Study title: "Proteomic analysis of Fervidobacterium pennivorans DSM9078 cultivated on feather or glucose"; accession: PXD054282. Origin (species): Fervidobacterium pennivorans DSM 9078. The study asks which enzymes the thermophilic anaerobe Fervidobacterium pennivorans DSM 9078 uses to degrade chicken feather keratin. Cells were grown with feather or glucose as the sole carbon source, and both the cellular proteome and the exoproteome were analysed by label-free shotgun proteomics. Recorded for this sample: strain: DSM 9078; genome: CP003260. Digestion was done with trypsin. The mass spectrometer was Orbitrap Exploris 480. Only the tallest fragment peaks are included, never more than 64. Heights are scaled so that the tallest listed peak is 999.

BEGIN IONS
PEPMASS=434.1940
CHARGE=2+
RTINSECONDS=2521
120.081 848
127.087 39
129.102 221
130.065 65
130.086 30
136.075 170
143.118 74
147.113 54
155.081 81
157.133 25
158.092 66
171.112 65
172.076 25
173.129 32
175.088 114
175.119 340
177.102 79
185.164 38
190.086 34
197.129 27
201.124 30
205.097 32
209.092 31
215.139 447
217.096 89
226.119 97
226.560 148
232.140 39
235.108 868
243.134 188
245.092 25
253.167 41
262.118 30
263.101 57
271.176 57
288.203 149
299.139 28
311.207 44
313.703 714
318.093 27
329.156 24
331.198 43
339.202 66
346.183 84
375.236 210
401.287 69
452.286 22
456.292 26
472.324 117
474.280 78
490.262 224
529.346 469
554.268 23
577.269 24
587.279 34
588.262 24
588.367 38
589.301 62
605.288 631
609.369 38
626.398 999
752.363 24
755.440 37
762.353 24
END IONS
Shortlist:
1. DFDDSLR, probability 0.99
Mods: none; Molecular formula: C36H54N10O15; Theoretical neutral mass: 866.3770 Da; Mass error: -4.1 ppm; Backbone bonds with an ion: 6 of 6; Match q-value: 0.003; Order not shown by the fragments: none
Ions assigned: 120.081 immonium F, 158.092 y1-NH3, 175.119 y1, 235.108 a2, 245.092 b2-H2O, 263.101 b2, 271.176 y2-NH3, 288.203 y2, 318.093 internal-DDS, 375.236 y3, 490.262 y4, 587.279 y5-H2O, 588.262 y5-NH3, 605.288 y5, 752.363 y6